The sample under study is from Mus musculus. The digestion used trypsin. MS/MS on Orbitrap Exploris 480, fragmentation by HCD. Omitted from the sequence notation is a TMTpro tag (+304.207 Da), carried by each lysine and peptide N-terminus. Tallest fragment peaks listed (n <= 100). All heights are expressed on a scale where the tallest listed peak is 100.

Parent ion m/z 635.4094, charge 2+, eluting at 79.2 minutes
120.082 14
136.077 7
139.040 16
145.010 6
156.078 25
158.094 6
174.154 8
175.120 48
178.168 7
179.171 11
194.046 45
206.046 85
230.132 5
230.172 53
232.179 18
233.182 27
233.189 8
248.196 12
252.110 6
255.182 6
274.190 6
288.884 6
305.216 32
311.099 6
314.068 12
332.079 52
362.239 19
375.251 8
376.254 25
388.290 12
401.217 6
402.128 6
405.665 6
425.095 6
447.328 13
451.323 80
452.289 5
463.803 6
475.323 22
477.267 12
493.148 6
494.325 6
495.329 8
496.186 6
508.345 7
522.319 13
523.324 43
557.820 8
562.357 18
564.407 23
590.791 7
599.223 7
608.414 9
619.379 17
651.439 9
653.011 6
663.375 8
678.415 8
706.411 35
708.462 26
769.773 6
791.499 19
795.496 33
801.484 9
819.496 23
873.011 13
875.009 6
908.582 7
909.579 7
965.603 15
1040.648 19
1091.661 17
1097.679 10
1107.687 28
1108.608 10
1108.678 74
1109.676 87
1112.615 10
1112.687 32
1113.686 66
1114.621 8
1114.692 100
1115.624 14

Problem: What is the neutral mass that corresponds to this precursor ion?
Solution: It is 1268.804 Da, since (m/z − 1.00728) × 2 gives that value.

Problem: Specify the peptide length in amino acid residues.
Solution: A total of 7 residues.

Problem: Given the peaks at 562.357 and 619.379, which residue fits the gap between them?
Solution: The observed gap, 57.022, agrees with the residue mass of glycine (G), 57.021.

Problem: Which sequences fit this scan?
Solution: GLSGSIK
Match confidence: very high, 99%
Lower-ranked matches: none close

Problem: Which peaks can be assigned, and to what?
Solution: y(1) at 451.323, y(2) at 564.407, y(3) at 651.439, y(4) at 708.462, y(5) at 795.496, y(6) at 908.582, b(1) at 362.239, b(2) at 475.323, b(3) at 562.357, b(4) at 619.379, b(5) at 706.411, b(6) at 819.496, b(6)-18 at 801.484, a(2) at 447.328, a(5) at 678.415, a(6) at 791.499, intact tag at 305.216, y(6) iso1 at 909.579

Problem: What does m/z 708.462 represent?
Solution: Peak at m/z 708.462, assigned y(4): the last 4 residues (GSIK), charge 1+.

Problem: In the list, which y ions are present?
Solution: y1, y2, y3, y4, y5 and y6.

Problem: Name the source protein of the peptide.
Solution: Glutamate receptor ionotropic, NMDA 3A (Grin3a, A2AIR5), residues 444 to 450.